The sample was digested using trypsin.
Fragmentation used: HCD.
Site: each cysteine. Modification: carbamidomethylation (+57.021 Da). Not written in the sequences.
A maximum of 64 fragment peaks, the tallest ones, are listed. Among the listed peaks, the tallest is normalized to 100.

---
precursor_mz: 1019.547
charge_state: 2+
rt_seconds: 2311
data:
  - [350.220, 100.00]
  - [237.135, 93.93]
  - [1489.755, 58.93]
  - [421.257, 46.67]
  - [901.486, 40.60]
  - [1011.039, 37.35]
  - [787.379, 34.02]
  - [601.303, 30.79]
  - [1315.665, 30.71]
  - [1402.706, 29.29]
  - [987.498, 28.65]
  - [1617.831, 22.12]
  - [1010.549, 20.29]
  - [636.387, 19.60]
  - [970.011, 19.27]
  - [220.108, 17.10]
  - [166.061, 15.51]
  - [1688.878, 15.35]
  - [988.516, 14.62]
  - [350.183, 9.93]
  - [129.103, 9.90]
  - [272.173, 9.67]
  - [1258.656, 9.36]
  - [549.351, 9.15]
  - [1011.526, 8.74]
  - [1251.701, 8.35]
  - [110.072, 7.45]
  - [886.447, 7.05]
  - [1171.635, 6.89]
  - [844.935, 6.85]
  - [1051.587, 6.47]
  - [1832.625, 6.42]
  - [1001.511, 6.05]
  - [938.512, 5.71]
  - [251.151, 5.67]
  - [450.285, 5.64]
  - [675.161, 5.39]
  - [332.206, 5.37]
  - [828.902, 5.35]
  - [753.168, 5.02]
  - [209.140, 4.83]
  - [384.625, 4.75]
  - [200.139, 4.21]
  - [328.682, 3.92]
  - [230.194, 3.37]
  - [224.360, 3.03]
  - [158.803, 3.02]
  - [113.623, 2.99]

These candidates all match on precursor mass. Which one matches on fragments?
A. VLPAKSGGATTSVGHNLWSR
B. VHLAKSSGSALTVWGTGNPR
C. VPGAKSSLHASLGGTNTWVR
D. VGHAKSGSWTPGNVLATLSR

Pick B, VHLAKSSGSALTVWGTGNPR. Matched b and y ions stand at 1 for A, 23 for B, 1 for C and 1 for D.

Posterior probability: 99%
Annotation: 350.220 -> b3+, 237.135 -> b2+, 1489.755 -> y15+, 421.257 -> b4+, 901.486 -> y18++, 1011.039 -> p-NH3++, 787.379 -> y7+, 601.303 -> y6+, 1315.665 -> y13+, 1402.706 -> y14+, 987.498 -> y9+, 1617.831 -> y16+, 1010.549 -> p-H2O++, 636.387 -> b6+, 970.011 -> y19++, 1688.878 -> y17+, 272.173 -> y2+, 1258.656 -> y12+, 549.351 -> b5+, 1251.701 -> b13+, 110.072 -> H immonium, 886.447 -> y8+, 1171.635 -> y11+, 844.935 -> y17++, 1051.587 -> b11+, 938.512 -> b10+, 251.151 -> HL internal, 450.285 -> HLAK internal, 332.206 -> b3-H2O+, 209.140 -> a2+, 200.139 -> AK internal